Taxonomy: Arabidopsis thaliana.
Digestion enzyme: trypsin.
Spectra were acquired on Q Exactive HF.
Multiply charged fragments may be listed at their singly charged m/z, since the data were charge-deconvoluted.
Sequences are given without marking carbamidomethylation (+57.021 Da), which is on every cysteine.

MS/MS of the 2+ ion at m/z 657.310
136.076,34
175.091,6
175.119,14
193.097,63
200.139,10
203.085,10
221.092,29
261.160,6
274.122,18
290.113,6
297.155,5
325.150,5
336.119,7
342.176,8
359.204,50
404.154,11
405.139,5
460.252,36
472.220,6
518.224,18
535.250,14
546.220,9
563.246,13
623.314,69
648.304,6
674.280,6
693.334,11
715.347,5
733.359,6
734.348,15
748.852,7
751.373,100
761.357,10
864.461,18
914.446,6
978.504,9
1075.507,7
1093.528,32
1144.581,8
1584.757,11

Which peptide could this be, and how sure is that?
* GYS(+27.99)NIQYTPSR	0.90

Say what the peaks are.
751.37 y6; 623.31 y5; 193.10 a2; 359.20 y3; 460.25 y4; 136.08 imm Y; 1093.53 y9; 221.09 b2; 864.46 y7; 734.35 y6-NH3; 175.12 y1; 535.25 a5; 563.25 b5; 978.50 y8; 546.22 b5-NH3; 342.18 y3-NH3; 336.12 b3; 1075.51 y9-H2O; 733.36 y6-H2O; 648.30 p-H2O++; 674.28 b6-NH3

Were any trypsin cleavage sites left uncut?
Missed cleavages: none.

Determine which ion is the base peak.
For m/z 751.373, the assignment is y6: the last 6 residues (QYTPSR), charge 1+.

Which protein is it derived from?
Acetyl-CoA carboxylase 1 (ACC1, Q38970), residues 1276 to 1286; it is shared, with other genes numbering 7.